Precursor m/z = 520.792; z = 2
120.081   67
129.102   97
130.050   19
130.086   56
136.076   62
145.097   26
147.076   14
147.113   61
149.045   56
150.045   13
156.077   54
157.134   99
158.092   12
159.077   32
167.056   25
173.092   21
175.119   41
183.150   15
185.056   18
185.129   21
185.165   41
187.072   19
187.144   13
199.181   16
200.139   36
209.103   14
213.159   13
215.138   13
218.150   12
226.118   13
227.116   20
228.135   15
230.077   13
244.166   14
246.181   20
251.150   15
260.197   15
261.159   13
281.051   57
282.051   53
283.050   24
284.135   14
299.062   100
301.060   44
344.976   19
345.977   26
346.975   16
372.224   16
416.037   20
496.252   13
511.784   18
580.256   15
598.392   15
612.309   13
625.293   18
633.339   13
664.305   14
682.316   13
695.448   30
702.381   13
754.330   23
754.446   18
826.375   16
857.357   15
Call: HTNIESLVK, 0.55
Precursor neutral mass: 1039.569 Da
Assignments:
| m/z | ion |
|---|---|
| 129.102 | y1-H2O |
| 147.113 | y1 |
| 130.086 | y1-NH3 |
| 246.181 | y2 |
| 511.784 | precursor-H2O²⁺ |
| 664.305 | b6-H2O |
| 682.316 | b6 |
| 215.138 | y4-NH3²⁺ |

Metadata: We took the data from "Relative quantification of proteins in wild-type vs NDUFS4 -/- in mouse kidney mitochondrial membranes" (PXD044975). Species of origin: Mus musculus. Recorded for this sample: material: kidney mitochondrial membranes; genotype: wild type; health: healthy; time: age 4-5 weeks. Protein digestion was performed with trypsin. Acquired on Q Exactive HF with HCD.